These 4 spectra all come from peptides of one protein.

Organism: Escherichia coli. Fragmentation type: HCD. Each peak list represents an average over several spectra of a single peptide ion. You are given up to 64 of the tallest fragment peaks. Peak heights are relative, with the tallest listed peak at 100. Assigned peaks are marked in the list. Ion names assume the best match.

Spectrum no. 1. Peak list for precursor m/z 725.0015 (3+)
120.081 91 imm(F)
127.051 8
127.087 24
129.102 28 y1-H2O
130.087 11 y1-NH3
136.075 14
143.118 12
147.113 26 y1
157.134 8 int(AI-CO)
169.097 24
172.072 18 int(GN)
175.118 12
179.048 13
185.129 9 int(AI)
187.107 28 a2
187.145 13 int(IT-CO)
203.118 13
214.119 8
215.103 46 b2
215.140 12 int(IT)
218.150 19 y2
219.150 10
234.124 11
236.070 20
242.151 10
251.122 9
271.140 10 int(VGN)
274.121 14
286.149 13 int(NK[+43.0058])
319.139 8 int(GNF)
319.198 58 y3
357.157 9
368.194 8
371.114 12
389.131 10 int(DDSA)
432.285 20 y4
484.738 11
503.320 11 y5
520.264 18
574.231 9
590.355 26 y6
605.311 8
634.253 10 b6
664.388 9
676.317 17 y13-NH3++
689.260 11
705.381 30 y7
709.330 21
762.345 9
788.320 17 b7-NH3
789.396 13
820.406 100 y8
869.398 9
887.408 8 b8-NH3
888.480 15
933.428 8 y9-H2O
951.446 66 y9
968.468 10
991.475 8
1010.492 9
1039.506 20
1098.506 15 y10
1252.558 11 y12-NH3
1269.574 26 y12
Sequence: VDSSMNK[+43.0058]VGNFMDDSAITAK - firm

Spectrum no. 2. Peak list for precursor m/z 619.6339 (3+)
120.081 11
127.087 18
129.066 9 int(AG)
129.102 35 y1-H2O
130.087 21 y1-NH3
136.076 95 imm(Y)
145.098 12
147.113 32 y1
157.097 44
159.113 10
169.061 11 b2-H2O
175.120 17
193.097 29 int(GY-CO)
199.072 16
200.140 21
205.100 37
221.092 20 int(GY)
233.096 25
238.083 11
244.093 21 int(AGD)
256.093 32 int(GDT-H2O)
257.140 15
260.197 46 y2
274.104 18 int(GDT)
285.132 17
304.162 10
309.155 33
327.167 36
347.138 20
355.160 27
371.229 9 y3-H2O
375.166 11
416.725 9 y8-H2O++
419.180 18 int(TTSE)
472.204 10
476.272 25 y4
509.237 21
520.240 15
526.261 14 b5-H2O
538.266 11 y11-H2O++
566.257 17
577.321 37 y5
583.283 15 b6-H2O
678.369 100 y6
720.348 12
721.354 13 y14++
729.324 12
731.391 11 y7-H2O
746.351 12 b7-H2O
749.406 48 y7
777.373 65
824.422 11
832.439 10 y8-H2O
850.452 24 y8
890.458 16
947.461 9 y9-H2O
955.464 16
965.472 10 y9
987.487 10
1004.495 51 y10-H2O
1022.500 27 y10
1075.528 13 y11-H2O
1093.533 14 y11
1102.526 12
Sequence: EGS[+43.0058]VKGYAGDTATTSEIK - firm

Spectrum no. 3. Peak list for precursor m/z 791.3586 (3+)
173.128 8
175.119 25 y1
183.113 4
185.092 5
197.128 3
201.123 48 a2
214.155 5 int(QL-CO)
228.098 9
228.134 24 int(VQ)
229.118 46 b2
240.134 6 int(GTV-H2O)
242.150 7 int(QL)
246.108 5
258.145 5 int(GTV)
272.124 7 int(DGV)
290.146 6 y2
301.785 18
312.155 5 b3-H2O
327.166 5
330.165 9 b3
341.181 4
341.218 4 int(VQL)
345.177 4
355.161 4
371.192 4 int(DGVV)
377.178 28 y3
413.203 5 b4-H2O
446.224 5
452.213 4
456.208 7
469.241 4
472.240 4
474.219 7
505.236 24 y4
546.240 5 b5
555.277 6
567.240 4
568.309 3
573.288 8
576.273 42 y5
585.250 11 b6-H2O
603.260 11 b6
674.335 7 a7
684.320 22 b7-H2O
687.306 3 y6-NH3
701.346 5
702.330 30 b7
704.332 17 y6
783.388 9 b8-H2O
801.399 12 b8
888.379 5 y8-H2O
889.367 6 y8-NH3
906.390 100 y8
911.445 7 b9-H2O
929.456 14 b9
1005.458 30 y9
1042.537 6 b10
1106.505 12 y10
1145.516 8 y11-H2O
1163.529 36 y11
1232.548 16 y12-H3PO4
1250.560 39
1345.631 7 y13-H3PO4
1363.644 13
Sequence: VETTDGVVQLS[+79.9663]GTVDSQAQSDR - firm

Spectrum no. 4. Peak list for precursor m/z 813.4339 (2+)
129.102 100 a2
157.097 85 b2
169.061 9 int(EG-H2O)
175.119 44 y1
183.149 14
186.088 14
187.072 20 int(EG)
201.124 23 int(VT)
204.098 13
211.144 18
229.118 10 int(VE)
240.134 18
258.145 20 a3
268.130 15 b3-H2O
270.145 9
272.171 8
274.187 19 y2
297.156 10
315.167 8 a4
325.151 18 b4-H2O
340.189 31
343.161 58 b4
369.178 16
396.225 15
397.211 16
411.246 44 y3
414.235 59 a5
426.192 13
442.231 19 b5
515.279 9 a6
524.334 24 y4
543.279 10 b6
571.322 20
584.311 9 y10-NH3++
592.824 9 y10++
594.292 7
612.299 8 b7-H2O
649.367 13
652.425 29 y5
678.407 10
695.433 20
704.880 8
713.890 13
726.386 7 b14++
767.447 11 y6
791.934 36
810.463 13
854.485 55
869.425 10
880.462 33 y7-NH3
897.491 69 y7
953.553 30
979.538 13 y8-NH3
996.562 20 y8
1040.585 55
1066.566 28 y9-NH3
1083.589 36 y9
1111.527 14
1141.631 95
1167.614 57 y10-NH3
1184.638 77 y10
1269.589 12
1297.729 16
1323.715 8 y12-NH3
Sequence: GVEGVTSVS[+43.0058]DKLHVR - firm

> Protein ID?
Osmotically-inducible protein Y (osmY, P0AFH8).

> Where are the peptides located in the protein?
VDSSMNKVGNFMDDSAITAK (43-62), GVEGVTSVSDKLHVR (108-122), EGSVKGYAGDTATTSEIK (126-143), VETTDGVVQLSGTVDSQAQSDR (159-180).

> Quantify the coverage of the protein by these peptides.
They account for 75 of the protein's 201 residues (37%).